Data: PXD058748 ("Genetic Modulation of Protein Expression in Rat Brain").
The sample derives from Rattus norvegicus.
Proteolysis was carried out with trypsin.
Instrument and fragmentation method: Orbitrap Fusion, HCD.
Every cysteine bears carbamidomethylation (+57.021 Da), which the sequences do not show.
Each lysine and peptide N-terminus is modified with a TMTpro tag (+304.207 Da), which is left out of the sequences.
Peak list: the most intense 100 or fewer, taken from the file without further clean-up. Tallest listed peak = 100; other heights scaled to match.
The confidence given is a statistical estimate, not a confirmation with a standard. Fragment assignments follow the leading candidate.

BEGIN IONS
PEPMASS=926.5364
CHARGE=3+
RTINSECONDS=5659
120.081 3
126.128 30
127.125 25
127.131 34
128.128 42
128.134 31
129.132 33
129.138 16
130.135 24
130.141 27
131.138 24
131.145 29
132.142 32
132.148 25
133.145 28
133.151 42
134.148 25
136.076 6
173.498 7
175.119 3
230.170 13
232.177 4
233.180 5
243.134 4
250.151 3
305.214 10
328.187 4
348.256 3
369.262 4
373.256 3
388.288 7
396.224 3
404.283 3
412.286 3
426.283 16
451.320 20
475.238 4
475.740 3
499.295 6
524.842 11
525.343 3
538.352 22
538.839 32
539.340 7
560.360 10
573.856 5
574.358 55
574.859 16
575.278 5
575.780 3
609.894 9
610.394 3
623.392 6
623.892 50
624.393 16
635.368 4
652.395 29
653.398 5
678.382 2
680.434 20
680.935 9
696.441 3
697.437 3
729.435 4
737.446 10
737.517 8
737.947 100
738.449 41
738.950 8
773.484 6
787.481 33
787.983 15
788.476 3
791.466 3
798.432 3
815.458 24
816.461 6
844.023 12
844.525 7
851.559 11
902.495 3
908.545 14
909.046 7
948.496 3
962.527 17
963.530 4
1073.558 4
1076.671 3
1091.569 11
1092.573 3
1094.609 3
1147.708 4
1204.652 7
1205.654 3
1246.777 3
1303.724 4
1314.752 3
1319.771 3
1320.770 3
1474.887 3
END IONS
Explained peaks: 120.081 -> imm. F; 126.128 -> reporter ion; 127.125 -> reporter ion; 127.131 -> reporter ion; 128.128 -> reporter ion; 128.134 -> reporter ion; 129.132 -> reporter ion; 129.138 -> reporter ion; 130.135 -> reporter ion; 130.141 -> reporter ion; 131.138 -> reporter ion; 131.145 -> reporter ion; 132.142 -> reporter ion; 132.148 -> reporter ion; 133.145 -> reporter ion; 133.151 -> reporter ion; 134.148 -> reporter ion; 136.076 -> imm. Y; 243.134 -> LE internal; 305.214 -> tag ion; 328.187 -> VLD internal; 369.262 -> b1++; 396.224 -> PQAV internal; 426.283 -> b2++; 451.320 -> y1; 538.352 -> y2; 538.839 -> b4++; 539.340 -> b4++ isotope; 574.358 -> b5++; 574.859 -> b5++ isotope; 623.892 -> b6++; 624.393 -> b6++ isotope; 635.368 -> y3-NH3; 652.395 -> y3; 653.398 -> y3 isotope; 680.434 -> b7++; 680.935 -> b7++ isotope; 729.435 -> b8-NH3++; 737.517 -> b1; 737.947 -> b8++; 738.449 -> b8++ isotope; 738.950 -> b8++ 2nd isotope; 787.481 -> b9++; 787.983 -> b9++ isotope; 798.432 -> y4-NH3; 815.458 -> y4; 816.461 -> y4 isotope; 844.023 -> b10++; 844.525 -> b10++ isotope; 851.559 -> b2; 908.545 -> b11++; 909.046 -> b11++ isotope; 962.527 -> y5; 963.530 -> y5 isotope; 1073.558 -> y6-H2O; 1076.671 -> b4; 1091.569 -> y6; 1092.573 -> y6 isotope; 1147.708 -> b5; 1204.652 -> y7; 1205.654 -> y7 isotope; 1246.777 -> b6; 1303.724 -> y8; 1474.887 -> b8
Sequence: KNPQAVLDVLEFYNSK
How sure: 99%
Modifications: only the fixed ones | Chemical formula: C109[13C]21H208N24[15N]6O35 | Precursor error: -2.6 ppm | Matched intensity: 88% | Backbone bonds with an ion: 14 of 15 | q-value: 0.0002 | Precursor neutral mass: 2776.587 Da